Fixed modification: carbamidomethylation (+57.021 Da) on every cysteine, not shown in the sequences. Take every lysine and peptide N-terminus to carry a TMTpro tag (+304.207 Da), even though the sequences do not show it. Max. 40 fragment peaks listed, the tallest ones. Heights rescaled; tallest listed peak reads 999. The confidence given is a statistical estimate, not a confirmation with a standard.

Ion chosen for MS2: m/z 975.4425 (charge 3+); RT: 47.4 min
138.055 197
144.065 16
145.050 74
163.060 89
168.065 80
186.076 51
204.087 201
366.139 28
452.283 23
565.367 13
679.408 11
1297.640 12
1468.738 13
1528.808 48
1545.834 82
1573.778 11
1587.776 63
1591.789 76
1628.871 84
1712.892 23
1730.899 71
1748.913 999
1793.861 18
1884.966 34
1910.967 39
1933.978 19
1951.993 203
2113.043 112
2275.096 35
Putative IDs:
1. FINYN[Glycan:HexNAc2Hex6]QTVSR | 0.90
Theoretical neutral mass: 2923.3029 Da | Explained intensity: 70% | Cleavages seen: 3 of 9 | Protein: ER membrane protein complex subunit 1 (Emc1, A0A8I5ZYA8) | Stretches of unproven order: Y4-R10
Assignments: HexNAc fragment = 138.055 | HexNAc fragment = 144.065 | HexNAc-2H2O = 168.065 | HexNAc-H2O = 186.076 | HexNAc = 204.087 | HexHexNAc = 366.139 | b1 = 452.283 | b2 = 565.367 | b3 = 679.408 | Y0 = 1545.834 | Y1 = 1748.913 | Y2 = 1951.993

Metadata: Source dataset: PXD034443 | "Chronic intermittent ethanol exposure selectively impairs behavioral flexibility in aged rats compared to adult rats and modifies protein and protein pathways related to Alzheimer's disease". The specimen is from Rattus norvegicus. Sample conditions: material: hippocampus; time: aged (70 weeks old at start); tmt mix: ethanol gavage and water gavage rats; fraction: 6. For digestion, trypsin was used. The mass spectrometer used for acquisition was Q Exactive HF.